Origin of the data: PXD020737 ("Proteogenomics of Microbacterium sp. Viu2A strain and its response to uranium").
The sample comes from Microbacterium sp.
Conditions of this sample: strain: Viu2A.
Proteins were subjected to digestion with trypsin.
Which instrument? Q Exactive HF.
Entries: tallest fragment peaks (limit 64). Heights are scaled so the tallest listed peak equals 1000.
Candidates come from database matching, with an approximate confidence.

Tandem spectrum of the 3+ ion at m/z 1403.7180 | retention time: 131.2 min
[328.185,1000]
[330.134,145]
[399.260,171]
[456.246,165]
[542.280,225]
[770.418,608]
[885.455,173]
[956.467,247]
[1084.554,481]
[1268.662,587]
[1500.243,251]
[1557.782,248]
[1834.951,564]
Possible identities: {"IVDVDPSTVAVDGPVYDRPVAYPTWIDALQADAAENLPR": "weak"}
Precursor neutral mass: 4208.132 Da
Interpreted peaks: 328.185 b3; 456.246 int PSTVA; 542.280 b5; 770.418 y7; 885.455 y8; 956.467 y9; 1084.554 y10; 1268.662 b13